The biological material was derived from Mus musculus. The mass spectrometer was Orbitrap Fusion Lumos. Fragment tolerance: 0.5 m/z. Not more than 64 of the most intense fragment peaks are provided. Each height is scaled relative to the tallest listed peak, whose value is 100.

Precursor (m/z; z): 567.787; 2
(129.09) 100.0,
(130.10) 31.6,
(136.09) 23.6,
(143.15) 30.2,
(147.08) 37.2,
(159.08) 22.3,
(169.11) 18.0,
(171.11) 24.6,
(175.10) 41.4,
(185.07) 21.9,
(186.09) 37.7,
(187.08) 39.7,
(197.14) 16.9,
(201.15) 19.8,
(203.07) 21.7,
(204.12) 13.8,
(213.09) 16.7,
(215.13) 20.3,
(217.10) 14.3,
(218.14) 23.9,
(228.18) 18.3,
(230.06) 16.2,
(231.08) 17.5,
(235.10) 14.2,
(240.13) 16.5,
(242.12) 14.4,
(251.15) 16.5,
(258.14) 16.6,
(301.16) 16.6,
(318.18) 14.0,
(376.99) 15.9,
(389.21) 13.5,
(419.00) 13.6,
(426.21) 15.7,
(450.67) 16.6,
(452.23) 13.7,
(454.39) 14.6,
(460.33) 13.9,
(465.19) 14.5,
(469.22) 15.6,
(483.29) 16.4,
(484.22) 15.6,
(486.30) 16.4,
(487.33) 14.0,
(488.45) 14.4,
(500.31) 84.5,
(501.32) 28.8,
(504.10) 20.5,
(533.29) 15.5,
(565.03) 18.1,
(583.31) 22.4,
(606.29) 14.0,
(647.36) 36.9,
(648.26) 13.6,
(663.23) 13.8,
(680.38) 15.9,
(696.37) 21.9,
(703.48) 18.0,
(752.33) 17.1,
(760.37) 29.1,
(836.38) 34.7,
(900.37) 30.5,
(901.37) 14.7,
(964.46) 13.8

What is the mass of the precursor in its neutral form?
1133.559 Da, from (m/z − 1.00728) × 2.

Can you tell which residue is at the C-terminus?
R, arginine.

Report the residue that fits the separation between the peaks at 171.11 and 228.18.
The peaks are 57.07 apart, matching glycine (G) with residue mass 57.02.

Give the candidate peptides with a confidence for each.
VAGM[Oxidation]LM[Oxidation]PLDR [99%]

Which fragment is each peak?
143.15 (a2+); 171.11 (b2+); 175.10 (y1+); 228.18 (b3+); 454.39 (y7++); 500.31 (y4+); 501.32 (y4+ isotope); 647.36 (y5+); 648.26 (y5+ isotope); 760.37 (y6+); 964.46 (y8+)